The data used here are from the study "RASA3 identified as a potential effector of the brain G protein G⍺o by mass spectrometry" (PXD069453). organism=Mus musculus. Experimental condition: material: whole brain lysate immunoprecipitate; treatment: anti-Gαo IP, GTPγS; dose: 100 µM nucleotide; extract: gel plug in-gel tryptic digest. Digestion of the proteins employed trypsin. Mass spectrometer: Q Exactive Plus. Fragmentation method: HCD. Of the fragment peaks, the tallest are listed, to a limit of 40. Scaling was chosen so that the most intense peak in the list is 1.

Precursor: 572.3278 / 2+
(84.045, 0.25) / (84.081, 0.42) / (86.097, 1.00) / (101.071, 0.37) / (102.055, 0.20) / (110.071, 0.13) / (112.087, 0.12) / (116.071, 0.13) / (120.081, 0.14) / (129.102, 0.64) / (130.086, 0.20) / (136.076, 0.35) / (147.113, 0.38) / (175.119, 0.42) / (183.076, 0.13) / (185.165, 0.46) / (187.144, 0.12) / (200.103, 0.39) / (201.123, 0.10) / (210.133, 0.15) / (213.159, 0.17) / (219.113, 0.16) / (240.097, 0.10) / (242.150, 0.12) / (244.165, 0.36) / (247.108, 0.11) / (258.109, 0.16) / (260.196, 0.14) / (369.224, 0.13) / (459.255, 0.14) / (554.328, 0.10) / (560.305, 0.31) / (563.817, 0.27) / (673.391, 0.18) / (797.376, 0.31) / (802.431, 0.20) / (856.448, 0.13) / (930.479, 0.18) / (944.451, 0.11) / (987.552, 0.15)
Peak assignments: 86.097 is imm. L/I, 175.119 is y1, 101.071 is imm. Q, 563.817 is precursor-17(2+), 84.045 is imm. E-18, 102.055 is imm. E, 987.552 is y8, 856.448 is b7, 112.087 is imm. R-17
Matches:
  RLLESEQLR 90%
Mods: none
Error: +0.2 ppm
Share of listed intensity explained: 30%
Bonds covered: 3 of 8
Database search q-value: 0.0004
Protein: MAP kinase-activating death domain protein (Madd, Q80U28)
Position in protein: 967-975
Species: Mus musculus
Precursor neutral mass: 1142.641 Da
Residues the ladder does not order: L2-Q7